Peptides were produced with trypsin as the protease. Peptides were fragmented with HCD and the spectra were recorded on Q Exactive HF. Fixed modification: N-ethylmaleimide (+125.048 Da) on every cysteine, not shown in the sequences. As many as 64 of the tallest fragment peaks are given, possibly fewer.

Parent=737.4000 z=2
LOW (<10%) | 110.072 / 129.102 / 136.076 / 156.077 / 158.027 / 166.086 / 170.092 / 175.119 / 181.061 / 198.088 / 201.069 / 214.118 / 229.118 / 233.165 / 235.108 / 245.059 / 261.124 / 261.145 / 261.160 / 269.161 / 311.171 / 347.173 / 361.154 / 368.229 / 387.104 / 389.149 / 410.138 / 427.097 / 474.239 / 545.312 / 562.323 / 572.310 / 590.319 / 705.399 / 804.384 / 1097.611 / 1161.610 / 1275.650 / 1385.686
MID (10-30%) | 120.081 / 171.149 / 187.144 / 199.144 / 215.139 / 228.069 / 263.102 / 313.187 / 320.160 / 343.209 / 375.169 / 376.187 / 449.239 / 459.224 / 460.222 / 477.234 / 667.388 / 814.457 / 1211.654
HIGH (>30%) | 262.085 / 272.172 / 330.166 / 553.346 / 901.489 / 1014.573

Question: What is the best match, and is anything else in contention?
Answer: VVNM(+15.99)ISFNPIAPR
Est. probability: 99%

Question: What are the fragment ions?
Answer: 175.119 = y1 +R | 272.172 = y2 +P | 343.209 = y3 +A | 553.346 = y5 +PI | 667.388 = y6 +N | 814.457 = y7 +F | 901.489 = y8 +S | 1014.573 = y9 +I | 1161.610 = y10 +M(+15.99) | 1275.650 = y11 +N | 199.144 = b2 +VV | 313.187 = b3 +N | 460.222 = b4 +M(+15.99) | 1097.611 = y10-64 | 1211.654 = y11-64 | 171.149 = a2 | 705.399 = precursor-64^2+ | 214.118 = internal-VN | 235.108 = internal-SF | 261.124 = internal-M(+15.99)I | 262.085 = internal-NM(+15.99) | 361.154 = internal-VNM(+15.99) | 375.169 = internal-NM(+15.99)I | 474.239 = internal-VNM(+15.99)I | 120.081 = immonium F

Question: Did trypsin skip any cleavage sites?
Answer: None were missed.

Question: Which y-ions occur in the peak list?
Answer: y1, y2, y3, y5, y6, y7, y8, y9, y10 and y11.

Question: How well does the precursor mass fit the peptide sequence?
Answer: With a calculated m/z of 737.3978, the error comes to +3.0 ppm.